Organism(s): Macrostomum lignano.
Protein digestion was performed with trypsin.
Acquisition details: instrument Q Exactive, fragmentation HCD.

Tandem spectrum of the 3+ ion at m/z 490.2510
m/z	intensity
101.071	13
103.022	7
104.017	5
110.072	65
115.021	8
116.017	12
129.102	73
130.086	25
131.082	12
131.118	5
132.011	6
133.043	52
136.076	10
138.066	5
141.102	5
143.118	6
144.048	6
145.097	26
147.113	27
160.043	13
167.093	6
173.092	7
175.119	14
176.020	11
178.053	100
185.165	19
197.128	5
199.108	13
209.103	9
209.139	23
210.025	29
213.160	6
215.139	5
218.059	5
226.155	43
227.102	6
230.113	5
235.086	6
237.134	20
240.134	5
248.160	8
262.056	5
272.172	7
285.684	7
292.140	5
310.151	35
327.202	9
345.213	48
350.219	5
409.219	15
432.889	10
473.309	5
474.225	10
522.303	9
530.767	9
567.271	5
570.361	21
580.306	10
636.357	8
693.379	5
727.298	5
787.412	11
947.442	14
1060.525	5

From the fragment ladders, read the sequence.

The neutral mass is 1467.731 Da for the 3+ precursor at m/z 490.2510.

y-ion ladder, read starting at the C-terminus, from H2O plus a proton (19.018):
y1 147.113: +128.095 = K
y2 248.160: +101.047 = T
y3 345.213: +97.053 = P
y4 473.309: +128.096 = K
y5 570.361: +97.052 = P
y7 787.412: +217.051 = a gap that fits C(+57.02) + G (order open)
y8 947.442: +160.030 = C(+57.02)
y9 1060.525: +113.083 = L/I
Remainder from the last y ion to MH+: 408.21 = a gap (residues unknown)

b ions in order from the N-terminus, measured from a proton (1.007):
b2 173.092: +172.085 = a gap that fits A + T (order open)
b3 310.151: +137.059 = H
b4 409.219: +99.068 = V
b5 522.303: +113.084 = L/I

These singly charged ions give only part of the sequence: [172.085 Da]HVLC[Carbamidomethyl][217.051 Da]PKPTK. L stands for leucine or isoleucine, which have the same mass.

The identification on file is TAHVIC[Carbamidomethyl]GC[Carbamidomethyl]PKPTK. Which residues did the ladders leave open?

172.085 Da is TA, whose residues add up to 172.085.
217.051 Da is GC[Carbamidomethyl], whose residues add up to 217.052.
The whole peptide comes to 1467.733 Da, against 1467.731 measured.

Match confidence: almost certain
Fragment matches: imm. H at 110.072, y1-18 at 129.102, y1-17 at 130.086, imm. C(cam) at 133.043, a2 at 145.097, y1 at 147.113, b2 at 173.092, y2 at 248.160, y5^2 at 285.684, b3-18 at 292.140, b3 at 310.151, y3-18 at 327.202, y3 at 345.213, int(HVI) at 350.219, b4 at 409.219, y11^3 at 432.889, y4 at 473.309, y8^2 at 474.225, b5 at 522.303, y9^2 at 530.767, y5 at 570.361, y10^2 at 580.306, y7 at 787.412, y8 at 947.442, y9 at 1060.525